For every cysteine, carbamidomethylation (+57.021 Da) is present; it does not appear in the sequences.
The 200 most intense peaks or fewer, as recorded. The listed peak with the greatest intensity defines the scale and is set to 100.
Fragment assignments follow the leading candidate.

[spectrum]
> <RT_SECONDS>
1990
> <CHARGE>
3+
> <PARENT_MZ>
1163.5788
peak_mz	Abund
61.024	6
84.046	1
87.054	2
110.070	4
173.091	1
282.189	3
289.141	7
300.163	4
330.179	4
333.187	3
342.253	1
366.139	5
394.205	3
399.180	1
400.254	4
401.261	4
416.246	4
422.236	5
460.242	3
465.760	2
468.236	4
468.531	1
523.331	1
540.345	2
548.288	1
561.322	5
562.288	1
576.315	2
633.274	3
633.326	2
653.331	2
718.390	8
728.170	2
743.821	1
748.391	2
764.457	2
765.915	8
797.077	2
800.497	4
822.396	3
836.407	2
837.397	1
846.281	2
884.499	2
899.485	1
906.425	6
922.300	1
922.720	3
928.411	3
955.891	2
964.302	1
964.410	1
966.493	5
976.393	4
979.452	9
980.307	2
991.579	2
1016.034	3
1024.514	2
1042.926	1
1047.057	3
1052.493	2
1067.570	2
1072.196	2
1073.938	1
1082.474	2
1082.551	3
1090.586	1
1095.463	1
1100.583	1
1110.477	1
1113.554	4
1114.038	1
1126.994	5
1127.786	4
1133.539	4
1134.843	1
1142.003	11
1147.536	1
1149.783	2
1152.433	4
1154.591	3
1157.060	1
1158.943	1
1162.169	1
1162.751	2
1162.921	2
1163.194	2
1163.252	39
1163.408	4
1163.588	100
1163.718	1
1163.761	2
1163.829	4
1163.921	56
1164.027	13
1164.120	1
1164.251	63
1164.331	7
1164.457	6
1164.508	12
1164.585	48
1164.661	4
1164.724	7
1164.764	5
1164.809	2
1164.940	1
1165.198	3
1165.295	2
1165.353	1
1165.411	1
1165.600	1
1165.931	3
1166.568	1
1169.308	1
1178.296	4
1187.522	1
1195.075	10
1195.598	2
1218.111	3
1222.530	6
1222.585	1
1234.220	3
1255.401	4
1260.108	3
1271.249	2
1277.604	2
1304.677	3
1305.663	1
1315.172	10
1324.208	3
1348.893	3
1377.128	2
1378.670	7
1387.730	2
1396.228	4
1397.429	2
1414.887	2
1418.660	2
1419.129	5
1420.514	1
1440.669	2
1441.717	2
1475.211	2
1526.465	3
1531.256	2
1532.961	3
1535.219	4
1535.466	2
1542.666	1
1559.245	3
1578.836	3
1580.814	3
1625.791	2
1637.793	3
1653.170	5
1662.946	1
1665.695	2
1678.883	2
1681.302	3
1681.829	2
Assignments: -
Best match: none found
Precursor neutral mass: 3487.715 Da

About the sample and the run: The peptides come from proteins digested with trypsin. Fragmented using CID.